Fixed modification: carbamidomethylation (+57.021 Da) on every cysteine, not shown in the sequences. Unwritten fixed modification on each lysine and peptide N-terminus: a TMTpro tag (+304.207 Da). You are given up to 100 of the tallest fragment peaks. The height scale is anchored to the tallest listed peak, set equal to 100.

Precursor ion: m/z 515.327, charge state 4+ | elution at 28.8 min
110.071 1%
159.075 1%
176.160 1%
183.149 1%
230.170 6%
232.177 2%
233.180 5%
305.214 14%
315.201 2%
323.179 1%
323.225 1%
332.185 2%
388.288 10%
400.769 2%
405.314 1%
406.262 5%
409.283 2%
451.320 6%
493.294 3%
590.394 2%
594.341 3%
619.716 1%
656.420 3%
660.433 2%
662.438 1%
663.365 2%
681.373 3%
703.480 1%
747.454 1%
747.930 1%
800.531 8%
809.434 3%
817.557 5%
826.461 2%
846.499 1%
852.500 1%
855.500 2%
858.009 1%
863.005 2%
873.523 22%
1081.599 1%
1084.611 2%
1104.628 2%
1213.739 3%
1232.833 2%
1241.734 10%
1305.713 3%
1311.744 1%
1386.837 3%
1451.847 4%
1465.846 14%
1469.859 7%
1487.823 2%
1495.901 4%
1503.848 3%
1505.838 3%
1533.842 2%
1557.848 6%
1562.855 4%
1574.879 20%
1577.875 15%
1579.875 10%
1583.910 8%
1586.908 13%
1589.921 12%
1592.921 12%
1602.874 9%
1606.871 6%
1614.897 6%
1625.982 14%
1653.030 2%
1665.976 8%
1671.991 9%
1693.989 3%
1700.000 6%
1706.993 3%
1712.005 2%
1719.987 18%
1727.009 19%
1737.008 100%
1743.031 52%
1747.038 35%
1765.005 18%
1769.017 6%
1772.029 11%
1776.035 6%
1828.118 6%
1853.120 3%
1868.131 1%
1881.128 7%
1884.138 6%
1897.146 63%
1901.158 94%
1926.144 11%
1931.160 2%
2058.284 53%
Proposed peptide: TSTSQKPLRK
Confidence: 0.90
Mods: only the fixed ones | Share of listed intensity explained: 15% | Bonds covered: 7 of 9 | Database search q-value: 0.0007 | From protein: Microtubule-associated protein 6 (Map6, Q63560) | Position in protein: 562-571 | Organism: Rattus norvegicus | Measured neutral mass: 2057.279 Da | Order not fixed by the main ion series: P7-R9
Labelled peaks:
451.320: y_1 +K
817.557: y_4 +PLR
409.283: y_4 2+
1653.030: y_9
406.262: b_1 +T
493.294: b_2 +S
594.341: b_3 +T
681.373: b_4 +S
809.434: b_5 +Q
1241.734: b_6 +K
590.394: y_2-NH3
703.480: y_3-NH3
800.531: y_4-NH3
400.769: y_4-NH3 2+
1232.833: y_5-NH3
663.365: b_4-H2O
1213.739: a_6
2058.284: precursor
305.214: intact tag

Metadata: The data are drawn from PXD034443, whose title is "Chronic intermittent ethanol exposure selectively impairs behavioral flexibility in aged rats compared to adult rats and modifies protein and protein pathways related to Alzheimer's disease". Species: Rattus norvegicus. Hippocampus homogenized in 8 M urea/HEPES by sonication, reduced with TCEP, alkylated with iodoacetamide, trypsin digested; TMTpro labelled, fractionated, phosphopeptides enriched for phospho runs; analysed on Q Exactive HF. Sample conditions: material: hippocampus; time: aged (70 weeks old at start); tmt mix: ethanol gavage and water gavage rats; fraction: 19. Peptides were generated by digestion with trypsin. MS used: Q Exactive HF.